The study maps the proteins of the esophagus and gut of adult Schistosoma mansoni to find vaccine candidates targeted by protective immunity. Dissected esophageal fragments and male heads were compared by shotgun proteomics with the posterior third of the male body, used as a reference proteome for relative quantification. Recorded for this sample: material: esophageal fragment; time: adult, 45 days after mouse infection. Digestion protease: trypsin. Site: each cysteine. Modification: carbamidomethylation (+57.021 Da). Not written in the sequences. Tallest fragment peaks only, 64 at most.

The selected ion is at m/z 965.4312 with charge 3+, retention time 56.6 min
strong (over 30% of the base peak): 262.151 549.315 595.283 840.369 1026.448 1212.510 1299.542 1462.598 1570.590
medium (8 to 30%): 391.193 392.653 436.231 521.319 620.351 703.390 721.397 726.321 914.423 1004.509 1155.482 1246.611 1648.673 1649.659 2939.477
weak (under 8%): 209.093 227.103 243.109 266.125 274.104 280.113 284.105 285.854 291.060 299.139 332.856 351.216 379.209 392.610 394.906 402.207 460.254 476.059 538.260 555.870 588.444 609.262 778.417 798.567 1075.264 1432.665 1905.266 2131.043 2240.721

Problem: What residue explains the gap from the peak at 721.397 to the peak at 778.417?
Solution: Gap 57.020: glycine (G), residue mass 57.021.

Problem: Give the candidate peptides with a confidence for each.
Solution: AHGLGIATGPENQGEYSGEWNMGFESR (confident, 99%)

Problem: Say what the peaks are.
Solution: 209.093 is internal PE-H2O, 227.103 is internal PE, 243.109 is internal NQ, 262.151 is y2, 266.125 is b3, 274.104 is internal SGE, 351.216 is a4, 379.209 is b4, 391.193 is y3, 436.231 is b5, 521.319 is a6, 538.260 is y4, 549.315 is b6, 595.283 is y5, 620.351 is b7, 703.390 is b8-H2O, 721.397 is b8, 726.321 is y6, 778.417 is b9, 840.369 is y7, 1004.509 is b11, 1026.448 is y8, 1155.482 is y9, 1212.510 is y10, 1246.611 is b13, 1299.542 is y11, 1432.665 is b15, 1462.598 is y12, 1648.673 is y14

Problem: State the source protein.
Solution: Putative junctophilin (G4VRF7), residues 28 to 54.

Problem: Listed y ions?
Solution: y2, y3, y4, y5, y6, y7, y8, y9, y10, y11, y12 and y14.

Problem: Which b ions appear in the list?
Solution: b3, b4, b5, b6, b7, b8, b9, b11, b13 and b15.